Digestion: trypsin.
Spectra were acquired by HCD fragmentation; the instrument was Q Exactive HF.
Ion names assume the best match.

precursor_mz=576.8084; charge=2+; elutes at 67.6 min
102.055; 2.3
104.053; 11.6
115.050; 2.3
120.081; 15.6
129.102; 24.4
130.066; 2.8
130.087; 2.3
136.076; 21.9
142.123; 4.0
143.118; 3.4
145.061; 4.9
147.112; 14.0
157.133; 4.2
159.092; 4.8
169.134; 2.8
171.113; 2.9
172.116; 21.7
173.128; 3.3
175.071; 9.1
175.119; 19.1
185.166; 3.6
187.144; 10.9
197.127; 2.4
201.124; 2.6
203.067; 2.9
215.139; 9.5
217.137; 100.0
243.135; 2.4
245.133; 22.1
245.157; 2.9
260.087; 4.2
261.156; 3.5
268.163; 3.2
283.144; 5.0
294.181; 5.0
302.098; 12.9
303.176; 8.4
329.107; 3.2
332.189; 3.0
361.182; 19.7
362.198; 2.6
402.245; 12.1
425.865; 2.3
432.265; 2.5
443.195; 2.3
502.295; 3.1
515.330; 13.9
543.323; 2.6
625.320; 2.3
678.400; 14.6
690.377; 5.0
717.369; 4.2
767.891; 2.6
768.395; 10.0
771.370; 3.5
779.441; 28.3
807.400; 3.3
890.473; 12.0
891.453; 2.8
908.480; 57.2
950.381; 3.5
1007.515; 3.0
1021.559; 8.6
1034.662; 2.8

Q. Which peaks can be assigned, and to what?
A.
175.119: y1 +R
303.176: y2 +Q
402.245: y3 +V
515.330: y4 +L
678.400: y5 +Y
779.441: y6 +T
908.480: y7 +E
1021.559: y8 +I
245.133: b2 +MI
890.473: y7-H2O
891.453: y7-NH3
217.137: a2
215.139: internal IE-CO
243.135: internal IE
102.055: imm. E
104.053: imm. M
136.076: imm. Y

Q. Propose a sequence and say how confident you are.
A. MIETYLVQR
P(correct): 0.99

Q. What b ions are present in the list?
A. b2.

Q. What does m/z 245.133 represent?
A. The peak at m/z 245.133 comes from b2, that is, the first 2 residues (MI), charge 1+.